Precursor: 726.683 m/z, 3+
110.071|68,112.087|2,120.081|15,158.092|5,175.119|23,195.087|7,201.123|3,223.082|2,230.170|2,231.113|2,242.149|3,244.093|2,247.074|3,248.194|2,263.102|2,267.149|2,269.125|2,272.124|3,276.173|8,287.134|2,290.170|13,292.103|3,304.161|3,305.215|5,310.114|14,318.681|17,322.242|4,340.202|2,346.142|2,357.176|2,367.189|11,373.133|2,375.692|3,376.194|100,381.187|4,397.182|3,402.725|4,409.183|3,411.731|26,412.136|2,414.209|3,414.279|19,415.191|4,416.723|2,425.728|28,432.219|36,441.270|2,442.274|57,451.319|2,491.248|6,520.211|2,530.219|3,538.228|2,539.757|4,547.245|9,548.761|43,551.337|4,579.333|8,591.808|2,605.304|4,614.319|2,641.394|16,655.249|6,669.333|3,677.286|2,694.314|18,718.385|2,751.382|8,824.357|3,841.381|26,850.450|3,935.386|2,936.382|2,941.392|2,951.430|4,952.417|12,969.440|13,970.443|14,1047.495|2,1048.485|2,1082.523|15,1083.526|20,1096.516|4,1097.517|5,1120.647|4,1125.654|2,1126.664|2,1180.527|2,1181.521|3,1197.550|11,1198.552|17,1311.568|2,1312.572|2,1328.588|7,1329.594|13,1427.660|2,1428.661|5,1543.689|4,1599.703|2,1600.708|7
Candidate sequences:
1. (tmtpro)-HHGDVMDLQFFDQER, probability 0.99
Modifications: a TMTpro tag on the N-terminus
Theoretical neutral mass: 2177.0285 Da
Bond coverage: 14 of 14
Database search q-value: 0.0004
Protein's organism: Homo sapiens
Observed mass: 2177.027 Da
Order taken from the database: none
Fragment matches: y1 at 175.119 | y2 at 304.161 | y3 at 432.219 | y4 at 547.245 | y5 at 694.314 | y6 at 841.381 | y7 at 969.440 | y8 at 1082.523 | y9 at 1197.550 | y10 at 1328.588 | y11 at 1427.660 | y13 at 1599.703 | b1 at 442.274 | b2 at 579.333 | b2++ at 290.170 | b3++ at 318.681 | b4 at 751.382 | b4++ at 376.194 | b5 at 850.450 | b5++ at 425.728 | b6++ at 491.248 | b7 at 1096.516 | b7++ at 548.761 | b8++ at 605.304 | b9++ at 669.333 | y1-NH3 at 158.092 | y2-NH3 at 287.134 | y3-H2O at 414.209 | y3-NH3 at 415.191 | y4-NH3 at 530.219 | y5-NH3 at 677.286 | y6-NH3 at 824.357 | y7-H2O at 951.430 | y7-NH3 at 952.417 | y9-NH3 at 1180.527 | y10-NH3 at 1311.568 | b4-H2O++ at 367.189 | b5-H2O++ at 416.723 | b7-H2O++ at 539.757 | a1 at 414.279 | a2 at 551.337 | internal HG at 195.087 | internal LQ at 242.149 | internal DQ at 244.093 | internal MD at 247.074 | internal FD at 263.102 | internal GDV at 272.124 | internal HGD at 310.114 | internal DVM at 346.142 | internal DLQ at 357.176 | internal DQE at 373.133 | internal HGDV at 409.183 | internal QFFD at 538.228 | Imm-H at 110.071 | Imm-R-NH3 at 112.087 | Imm-F at 120.081 | tag ion at 305.215 | y7 13C at 970.443 | y8 13C at 1083.526 | b7 13C at 1097.517 | y9-NH3 13C at 1181.521 | y10-NH3 13C at 1312.572

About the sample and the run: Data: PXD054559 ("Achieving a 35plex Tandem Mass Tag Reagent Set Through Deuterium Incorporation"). Species sampled: Homo sapiens. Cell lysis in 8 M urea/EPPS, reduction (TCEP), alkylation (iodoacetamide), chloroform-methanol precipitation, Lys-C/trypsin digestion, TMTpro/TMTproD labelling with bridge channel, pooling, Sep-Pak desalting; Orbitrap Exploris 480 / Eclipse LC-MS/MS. The sample: material: cells. The protease here was trypsin. Method used for fragmentation: HCD.